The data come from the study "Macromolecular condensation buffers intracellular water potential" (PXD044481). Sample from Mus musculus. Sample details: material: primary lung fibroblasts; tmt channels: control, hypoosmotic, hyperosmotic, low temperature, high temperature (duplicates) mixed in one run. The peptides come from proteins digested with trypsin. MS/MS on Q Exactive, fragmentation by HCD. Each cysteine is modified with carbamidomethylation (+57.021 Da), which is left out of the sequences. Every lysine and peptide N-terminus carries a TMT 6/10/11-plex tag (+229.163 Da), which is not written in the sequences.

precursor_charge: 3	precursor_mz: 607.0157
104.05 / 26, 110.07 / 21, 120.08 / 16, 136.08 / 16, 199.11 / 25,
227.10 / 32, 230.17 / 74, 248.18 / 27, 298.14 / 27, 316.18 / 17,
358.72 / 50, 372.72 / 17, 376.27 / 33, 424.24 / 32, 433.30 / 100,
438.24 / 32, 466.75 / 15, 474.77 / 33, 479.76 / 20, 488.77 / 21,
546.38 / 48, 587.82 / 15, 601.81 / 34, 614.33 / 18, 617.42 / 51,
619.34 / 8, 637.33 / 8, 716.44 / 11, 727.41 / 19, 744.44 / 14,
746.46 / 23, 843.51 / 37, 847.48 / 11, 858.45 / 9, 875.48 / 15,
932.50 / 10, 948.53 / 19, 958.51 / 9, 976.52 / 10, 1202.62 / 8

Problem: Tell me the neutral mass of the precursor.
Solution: 1818.025 Da, from (m/z − 1.00728) × 3.

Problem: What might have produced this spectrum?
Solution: RMNLMTPEALGK
Reliability: 0.99

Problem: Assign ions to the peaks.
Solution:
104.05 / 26 [imm. M], 110.07 / 21 [?], 120.08 / 16 [?], 136.08 / 16 [?], 199.11 / 25 [internal TP],
227.10 / 32 [internal PE], 230.17 / 74 [cleaved tag], 248.18 / 27 [?], 298.14 / 27 [internal PEA], 316.18 / 17 [b3(2+)],
358.72 / 50 [?], 372.72 / 17 [b4(2+)], 376.27 / 33 [y1], 424.24 / 32 [?], 433.30 / 100 [y2],
438.24 / 32 [b5(2+)], 466.75 / 15 [?], 474.77 / 33 [?], 479.76 / 20 [b6-H2O(2+)], 488.77 / 21 [b6(2+)],
546.38 / 48 [y3], 587.82 / 15 [?], 601.81 / 34 [b8(2+)], 614.33 / 18 [b3-NH3], 617.42 / 51 [y4],
619.34 / 8 [?], 637.33 / 8 [b9(2+)], 716.44 / 11 [a4], 727.41 / 19 [b4-NH3], 744.44 / 14 [b4],
746.46 / 23 [y5], 843.51 / 37 [y6], 847.48 / 11 [a5], 858.45 / 9 [b5-NH3], 875.48 / 15 [b5],
932.50 / 10 [?], 948.53 / 19 [a6], 958.51 / 9 [b6-H2O], 976.52 / 10 [b6], 1202.62 / 8 [b8]

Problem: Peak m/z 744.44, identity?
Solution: That peak, m/z 744.44, is b4: the first 4 residues (RMNL), charge 1+.

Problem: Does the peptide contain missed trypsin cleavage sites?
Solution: The peptide has 1, after R1.

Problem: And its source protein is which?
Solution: Exocyst complex component 8 (Exoc8, Q6PGF7), residues 568 to 579.